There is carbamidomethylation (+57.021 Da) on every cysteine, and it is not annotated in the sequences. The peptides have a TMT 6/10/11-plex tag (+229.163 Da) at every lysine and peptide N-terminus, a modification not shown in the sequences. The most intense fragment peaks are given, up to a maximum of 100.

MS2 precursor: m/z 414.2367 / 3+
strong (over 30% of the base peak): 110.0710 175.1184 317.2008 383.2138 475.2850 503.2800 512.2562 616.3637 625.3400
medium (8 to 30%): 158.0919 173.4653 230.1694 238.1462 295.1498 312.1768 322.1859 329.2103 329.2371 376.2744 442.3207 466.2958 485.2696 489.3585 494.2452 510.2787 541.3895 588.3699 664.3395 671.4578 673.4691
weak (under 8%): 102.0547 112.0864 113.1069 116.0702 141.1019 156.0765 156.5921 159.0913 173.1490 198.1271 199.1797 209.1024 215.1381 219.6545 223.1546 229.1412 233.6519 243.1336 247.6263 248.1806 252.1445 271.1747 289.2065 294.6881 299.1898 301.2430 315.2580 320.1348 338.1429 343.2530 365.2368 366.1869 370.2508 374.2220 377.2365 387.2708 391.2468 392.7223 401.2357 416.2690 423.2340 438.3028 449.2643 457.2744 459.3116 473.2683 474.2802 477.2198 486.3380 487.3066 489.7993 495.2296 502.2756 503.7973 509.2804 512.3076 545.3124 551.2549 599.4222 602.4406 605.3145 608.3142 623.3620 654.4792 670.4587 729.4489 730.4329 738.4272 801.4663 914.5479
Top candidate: SWILEAHR
ID confidence: confident
Elemental formula: C54[13C]4H90N15[15N]O14 | Precursor error: -3.6 ppm | Bonds covered: 7 of 7 | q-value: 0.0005 | Organism: Chaetomium thermophilum | Observed mass: 1239.688 Da | Stretches of unproven order: none
Labelled peaks:
503.2800	b2+
175.1184	y1+
512.2562	y4+
317.2008	b1+
616.3637	b3+
110.0710	imm(H)
625.3400	y5+
383.2138	y3+
475.2850	a2+
230.1694	cleaved tag
588.3699	a3+
312.1768	y2+
485.2696	b2-H2O+
494.2452	y4-H2O+
295.1498	y2-NH3+
158.0919	y1-NH3+
289.2065	a1+
729.4489	b4+
209.1024	internal AH
366.1869	y3-NH3+
247.6263	y4-H2O++
338.1429	internal EAH
102.0547	imm(E)
215.1381	internal LE-CO
112.0864	imm(R-NH3)
156.5921	y2++
159.0913	imm(W)
608.3142	y5-NH3+
738.4272	y6+
495.2296	y4-NH3+
320.1348	internal EAH-H2O
243.1336	internal LE

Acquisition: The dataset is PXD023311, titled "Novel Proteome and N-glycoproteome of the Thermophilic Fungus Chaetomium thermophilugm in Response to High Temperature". Species of origin: Thermochaetoides thermophila. Sample details: strain: CGMCC 3.17990; material: mycelium; medium: CCM medium; time: 3 days growth; temperature: 30, 50 and 55 °C mixed in one TMT set; fraction: 18. The protease here was trypsin. The instrument was Q Exactive Plus, and the fragmentation method was HCD.